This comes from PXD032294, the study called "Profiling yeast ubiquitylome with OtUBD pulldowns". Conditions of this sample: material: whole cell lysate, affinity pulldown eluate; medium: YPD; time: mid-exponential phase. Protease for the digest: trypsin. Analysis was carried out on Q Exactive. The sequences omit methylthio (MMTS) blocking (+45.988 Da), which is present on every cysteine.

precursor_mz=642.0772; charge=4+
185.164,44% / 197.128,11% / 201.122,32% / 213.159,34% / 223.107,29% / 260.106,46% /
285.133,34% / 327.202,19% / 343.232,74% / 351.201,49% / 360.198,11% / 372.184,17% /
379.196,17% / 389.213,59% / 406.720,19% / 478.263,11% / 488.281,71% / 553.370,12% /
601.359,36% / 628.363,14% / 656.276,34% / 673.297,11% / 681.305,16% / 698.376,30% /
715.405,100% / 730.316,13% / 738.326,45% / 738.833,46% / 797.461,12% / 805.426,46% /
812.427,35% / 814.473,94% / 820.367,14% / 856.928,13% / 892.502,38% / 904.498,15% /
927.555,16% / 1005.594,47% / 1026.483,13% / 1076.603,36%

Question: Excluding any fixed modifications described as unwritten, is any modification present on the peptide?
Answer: None to report.

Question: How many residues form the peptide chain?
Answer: Number of residues: 21.

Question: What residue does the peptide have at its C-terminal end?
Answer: Lysine, K.

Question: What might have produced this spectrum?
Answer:
1) HFDQQKELYGDNYLVNLVNQK (prob. 0.90)

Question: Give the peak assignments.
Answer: int LV-CO = 185.16, int LV = 213.16, b2 = 285.13, int LVN = 327.20, y3-NH3 = 372.18, y3 = 389.21, y4 = 488.28, y5 = 601.36, b5 = 656.28, b11^2 = 681.31, y6-NH3 = 698.38, y6 = 715.41, b12^2 = 738.33, b12^2 M+1 = 738.83, y7 = 814.47, y8 = 927.56

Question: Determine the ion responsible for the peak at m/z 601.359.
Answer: m/z 601.359 is y5: the last 5 residues (LVNQK), charge 1+.

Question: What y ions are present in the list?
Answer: y3, y4, y5, y6, y7 and y8.

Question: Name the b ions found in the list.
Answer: b2, b5, b11 and b12.